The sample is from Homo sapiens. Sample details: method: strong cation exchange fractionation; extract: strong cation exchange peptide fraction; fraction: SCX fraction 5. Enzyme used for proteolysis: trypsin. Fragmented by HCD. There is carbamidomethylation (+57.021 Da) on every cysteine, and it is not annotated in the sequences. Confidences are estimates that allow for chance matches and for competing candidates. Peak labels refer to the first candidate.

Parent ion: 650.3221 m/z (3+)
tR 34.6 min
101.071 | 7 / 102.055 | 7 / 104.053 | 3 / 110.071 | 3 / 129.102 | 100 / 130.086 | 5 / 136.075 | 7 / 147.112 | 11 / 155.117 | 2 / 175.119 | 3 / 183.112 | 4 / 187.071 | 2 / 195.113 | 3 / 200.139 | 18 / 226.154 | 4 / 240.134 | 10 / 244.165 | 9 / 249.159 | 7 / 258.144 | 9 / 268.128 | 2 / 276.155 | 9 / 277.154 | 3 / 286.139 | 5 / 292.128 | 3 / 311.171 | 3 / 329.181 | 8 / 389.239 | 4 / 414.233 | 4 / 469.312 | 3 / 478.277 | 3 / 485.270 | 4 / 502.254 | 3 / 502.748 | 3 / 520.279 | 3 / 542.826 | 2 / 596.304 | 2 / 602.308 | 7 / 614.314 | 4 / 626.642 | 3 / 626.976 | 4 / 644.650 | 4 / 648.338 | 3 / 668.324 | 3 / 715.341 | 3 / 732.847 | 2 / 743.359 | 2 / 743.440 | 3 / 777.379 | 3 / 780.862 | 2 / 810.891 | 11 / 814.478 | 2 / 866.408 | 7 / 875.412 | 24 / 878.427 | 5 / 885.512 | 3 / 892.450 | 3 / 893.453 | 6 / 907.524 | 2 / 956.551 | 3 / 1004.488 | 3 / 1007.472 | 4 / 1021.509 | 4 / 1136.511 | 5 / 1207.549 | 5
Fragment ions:
y1 +K: 147.112
y2 +E: 276.155
y3 +I: 389.239
y4 +M: 520.279
y5 +Q: 648.338
y6 +E: 777.379
y7 +T: 878.427
y8 +E: 1007.472
y9 +E: 1136.511
y10 +A: 1207.549
y11(2+) +K: 668.324
y12(2+) +E: 732.847
y14(2+) +GV: 810.891
y15(2+) +E: 875.412
y16(3+) +K: 626.642
b2 +AK: 200.139
b3 +E: 329.181
b5 +GV: 485.270
b6 +E: 614.314
b13(2+): 715.341
b14(2+) +M: 780.862
y1-H2O: 129.102
y1-NH3: 130.086
y2-H2O: 258.144
y15-H2O(2+): 866.408
b2-NH3: 183.112
b3-H2O: 311.171
b6-H2O: 596.304
parent-NH3(3+): 644.650
internal EG: 187.071
internal EGV-H2O: 268.128
internal EGV: 286.139
internal KEGV: 414.233
imm(Q): 101.071
imm(E): 102.055
imm(M): 104.053
y16(3+) isotope: 626.976
Suggested sequence: AKEGVEKAEETEQMIEK
Confidence in the match: almost certain
Mods: none; Formula: C81H137N21O32S; Matched intensity: 74%; Bonds covered: 15 of 16; Source protein: Synaptic vesicle membrane protein VAT-1 homolog-like (VAT1L, Q9HCJ6); Location: 2-18; Protein's organism: Homo sapiens; Precursor neutral mass: 1947.944 Da; Residues the ladder does not order: G4-V5